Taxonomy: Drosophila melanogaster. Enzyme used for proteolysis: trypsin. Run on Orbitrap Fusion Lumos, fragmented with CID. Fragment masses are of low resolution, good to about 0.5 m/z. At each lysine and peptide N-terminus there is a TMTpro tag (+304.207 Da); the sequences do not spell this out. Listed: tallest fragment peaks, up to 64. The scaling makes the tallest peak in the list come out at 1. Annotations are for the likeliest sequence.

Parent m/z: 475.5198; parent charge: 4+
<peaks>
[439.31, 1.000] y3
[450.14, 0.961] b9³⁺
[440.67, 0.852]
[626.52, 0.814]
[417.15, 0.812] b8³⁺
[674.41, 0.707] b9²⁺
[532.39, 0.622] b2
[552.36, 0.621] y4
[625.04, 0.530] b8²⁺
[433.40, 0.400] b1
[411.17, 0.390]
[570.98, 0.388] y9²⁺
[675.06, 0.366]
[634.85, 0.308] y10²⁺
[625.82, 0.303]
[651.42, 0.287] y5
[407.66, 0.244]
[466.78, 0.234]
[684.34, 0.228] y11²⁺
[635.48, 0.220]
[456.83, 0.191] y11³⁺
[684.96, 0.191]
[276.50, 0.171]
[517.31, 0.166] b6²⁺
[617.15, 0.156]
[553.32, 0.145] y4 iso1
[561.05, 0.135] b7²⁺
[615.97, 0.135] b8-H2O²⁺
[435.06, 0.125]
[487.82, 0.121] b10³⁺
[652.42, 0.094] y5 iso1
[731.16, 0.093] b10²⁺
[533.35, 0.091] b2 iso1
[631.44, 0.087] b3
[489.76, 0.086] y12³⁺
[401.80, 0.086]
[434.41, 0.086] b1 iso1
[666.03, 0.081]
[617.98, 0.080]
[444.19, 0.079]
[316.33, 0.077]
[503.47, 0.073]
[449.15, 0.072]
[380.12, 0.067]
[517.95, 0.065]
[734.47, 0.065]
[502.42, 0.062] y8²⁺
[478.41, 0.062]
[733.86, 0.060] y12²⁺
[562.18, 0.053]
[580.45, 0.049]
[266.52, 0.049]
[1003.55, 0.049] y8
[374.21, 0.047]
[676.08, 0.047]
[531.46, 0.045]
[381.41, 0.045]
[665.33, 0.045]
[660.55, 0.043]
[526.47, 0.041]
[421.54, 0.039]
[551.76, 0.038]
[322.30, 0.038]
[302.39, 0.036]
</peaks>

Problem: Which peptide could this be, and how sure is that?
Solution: QVVQHHSQVIYTR [firm]

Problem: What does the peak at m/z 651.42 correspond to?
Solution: Identity of m/z 651.42: y5 - the last 5 residues (VIYTR), charge 1+.

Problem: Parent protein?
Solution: Small ribosomal subunit protein eS25 (RpS25, P48588), residues 98 to 110.